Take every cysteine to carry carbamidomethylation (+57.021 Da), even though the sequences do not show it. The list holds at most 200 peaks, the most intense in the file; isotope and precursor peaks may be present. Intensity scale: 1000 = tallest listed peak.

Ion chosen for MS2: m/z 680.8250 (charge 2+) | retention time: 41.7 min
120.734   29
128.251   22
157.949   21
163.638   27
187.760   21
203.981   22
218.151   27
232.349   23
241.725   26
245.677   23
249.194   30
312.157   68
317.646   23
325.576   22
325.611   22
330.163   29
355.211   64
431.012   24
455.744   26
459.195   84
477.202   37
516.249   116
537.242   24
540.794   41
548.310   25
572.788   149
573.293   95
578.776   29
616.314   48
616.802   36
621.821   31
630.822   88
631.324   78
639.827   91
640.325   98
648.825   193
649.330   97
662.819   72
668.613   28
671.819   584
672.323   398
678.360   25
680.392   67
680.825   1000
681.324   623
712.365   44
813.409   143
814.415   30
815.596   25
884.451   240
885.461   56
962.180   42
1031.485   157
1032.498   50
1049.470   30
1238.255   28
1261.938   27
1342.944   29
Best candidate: ESLM[Oxidation]ATEK[Succinyl]HAK
ID confidence: 0.99
Elemental formula: C56H93N15O22S
Precursor error: +1.0 ppm
Matched intensity: 76%
Species: Saccharomyces cerevisiae
Stretches of unproven order: E7-K8, A10-K11
Ions assigned:
m/z 218.15: y2
m/z 312.16: b3-18
m/z 330.16: b3
m/z 355.21: y3
m/z 459.20: b4-18
m/z 477.20: b4
m/z 516.25: y8^2+
m/z 572.79: y9^2+
m/z 573.29: y9^2+ M+1
m/z 616.31: y10^2+
m/z 648.83: precursor-64^2+
m/z 649.33: precursor-64^2+ M+1
m/z 671.82: precursor-18^2+
m/z 672.32: precursor-18^2+ M+1
m/z 680.83: precursor^2+
m/z 681.32: precursor^2+ M+1
m/z 712.37: y5
m/z 813.41: y6
m/z 814.42: y6 M+1
m/z 884.45: y7
m/z 885.46: y7 M+1
m/z 1031.49: y8

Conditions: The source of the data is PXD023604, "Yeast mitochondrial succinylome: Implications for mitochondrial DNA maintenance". Species: Saccharomyces cerevisiae. The study maps lysine succinylation of proteins in purified mitochondria of Saccharomyces cerevisiae. Mitoplasts from wild type and an LSC1 deletion strain (succinyl-CoA ligase subunit) were analysed in biological triplicates, with anti-succinyllysine enrichment and a protein background aliquot. Recorded for this sample: material: mitochondria (mitoplasts); genotype: wild type; extract: anti-succinyllysine enrichment. The digestion used trypsin. Mass spectrometer: LTQ Orbitrap Elite. Fragmentation method: HCD.